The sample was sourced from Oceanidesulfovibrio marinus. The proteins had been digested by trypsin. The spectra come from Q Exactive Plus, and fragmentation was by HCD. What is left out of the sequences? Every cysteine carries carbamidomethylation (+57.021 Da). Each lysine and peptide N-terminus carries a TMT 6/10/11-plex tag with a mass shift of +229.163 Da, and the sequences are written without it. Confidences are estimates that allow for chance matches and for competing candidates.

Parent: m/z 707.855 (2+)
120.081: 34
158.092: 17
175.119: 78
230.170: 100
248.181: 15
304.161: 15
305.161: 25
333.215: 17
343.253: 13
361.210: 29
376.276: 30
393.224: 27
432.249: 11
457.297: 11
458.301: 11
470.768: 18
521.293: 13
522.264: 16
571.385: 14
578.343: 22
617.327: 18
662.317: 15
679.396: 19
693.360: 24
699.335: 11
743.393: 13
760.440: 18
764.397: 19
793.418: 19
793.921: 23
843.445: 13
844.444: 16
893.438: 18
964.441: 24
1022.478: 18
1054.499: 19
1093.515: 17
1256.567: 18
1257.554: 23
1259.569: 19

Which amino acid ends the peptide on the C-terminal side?
Arginine (R)

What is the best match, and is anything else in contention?
MANAFEEAFR, 99%

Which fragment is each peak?
175.119 y1; 393.224 y3; 522.264 y4; 1054.499 y9; 361.210 b1; 432.249 b2; 617.327 b4; 764.397 b5; 893.438 b6; 1022.478 b7; 1093.515 b8; 158.092 y1-NH3; 305.161 y2-NH3; 333.215 a1; 699.335 p-NH3^2+; 120.081 immonium F; 230.170 cleaved tag

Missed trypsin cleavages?
None were missed.

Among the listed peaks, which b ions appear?
b1, b2, b4, b5, b6, b7 and b8.

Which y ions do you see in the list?
y1, y3, y4 and y9.